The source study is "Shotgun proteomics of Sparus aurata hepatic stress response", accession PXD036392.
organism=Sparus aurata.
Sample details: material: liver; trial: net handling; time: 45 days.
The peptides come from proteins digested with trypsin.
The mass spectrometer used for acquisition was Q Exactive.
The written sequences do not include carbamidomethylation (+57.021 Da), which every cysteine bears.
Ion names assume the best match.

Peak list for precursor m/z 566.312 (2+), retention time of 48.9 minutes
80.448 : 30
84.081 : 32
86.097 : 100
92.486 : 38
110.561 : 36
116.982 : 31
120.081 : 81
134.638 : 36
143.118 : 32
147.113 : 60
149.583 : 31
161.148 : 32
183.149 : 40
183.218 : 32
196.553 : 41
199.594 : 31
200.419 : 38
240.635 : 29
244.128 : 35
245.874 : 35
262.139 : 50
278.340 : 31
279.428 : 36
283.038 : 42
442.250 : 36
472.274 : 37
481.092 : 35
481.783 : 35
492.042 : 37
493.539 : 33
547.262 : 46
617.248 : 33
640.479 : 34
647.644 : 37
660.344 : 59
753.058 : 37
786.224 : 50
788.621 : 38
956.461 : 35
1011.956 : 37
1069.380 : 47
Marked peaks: L/I immonium at 86.097, F immonium at 120.081, y1 at 147.113, b5 at 660.344, y2 at 262.139, b4 at 547.262, y4 at 472.274, y2-H2O at 244.128, K-NH3 immonium at 84.081
Putative peptide: RQDFIPLDK - 99%
Mods: none
Formula: C51H82N14O15
Matched intensity: 30%
Protein match: Mono-ADP ribosylhydrolase 2 (macrod2, A0A671YPJ0)
Taxon: Sparus aurata
Neutral mass: 1130.609 Da
Order taken from the database: R1-F4, P6-L7